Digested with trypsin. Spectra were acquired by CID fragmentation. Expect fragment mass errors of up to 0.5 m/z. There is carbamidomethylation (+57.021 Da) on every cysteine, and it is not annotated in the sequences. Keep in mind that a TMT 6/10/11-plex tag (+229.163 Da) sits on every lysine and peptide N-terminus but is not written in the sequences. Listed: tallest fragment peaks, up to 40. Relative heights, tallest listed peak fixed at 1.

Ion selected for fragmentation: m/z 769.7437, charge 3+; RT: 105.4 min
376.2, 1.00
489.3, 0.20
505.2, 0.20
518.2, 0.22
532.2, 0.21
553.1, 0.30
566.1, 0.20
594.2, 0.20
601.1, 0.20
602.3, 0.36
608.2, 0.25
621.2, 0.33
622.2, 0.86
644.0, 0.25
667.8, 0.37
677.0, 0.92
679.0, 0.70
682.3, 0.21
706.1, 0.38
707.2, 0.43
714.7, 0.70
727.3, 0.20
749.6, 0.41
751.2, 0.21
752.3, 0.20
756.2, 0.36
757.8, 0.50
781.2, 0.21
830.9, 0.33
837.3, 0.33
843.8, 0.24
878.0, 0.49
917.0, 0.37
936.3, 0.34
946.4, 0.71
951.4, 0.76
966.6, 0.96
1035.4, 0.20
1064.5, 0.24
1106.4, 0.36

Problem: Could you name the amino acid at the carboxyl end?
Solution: Residue: phenylalanine (F).

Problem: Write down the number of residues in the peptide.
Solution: It contains 18 residues.

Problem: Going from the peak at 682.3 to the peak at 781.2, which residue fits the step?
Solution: Subtraction gives 98.9, which matches the residue mass of valine (V) (99.1).

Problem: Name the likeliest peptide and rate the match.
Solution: DVFDMVVAHIGLVEHHLF
Match confidence: confident, 99%

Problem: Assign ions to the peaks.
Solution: 553.1: y4 | 682.3: y5 | 781.2: y6 | 951.4: y8 | 1064.5: y9 | 601.1: y10++ | 706.1: b4 | 837.3: b5 | 936.3: b6 | 1035.4: b7 | 518.2: b7++ | 1106.4: b8 | 679.0: b10++ | 707.2: b11++ | 878.0: b14++ | 946.4: b15++ | 714.7: b17+++ | 622.2: b9++ or y16+++

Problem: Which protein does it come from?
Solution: Tyrosine-protein phosphatase non-receptor type 13 (PTPN13, Q12923), residues 596 to 613.

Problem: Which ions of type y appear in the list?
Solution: y4, y5, y6, y8, y9 and y10.

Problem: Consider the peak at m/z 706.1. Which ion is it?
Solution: mz=706.1; ion=b4; description=the first 4 residues (DVFD), charge 1+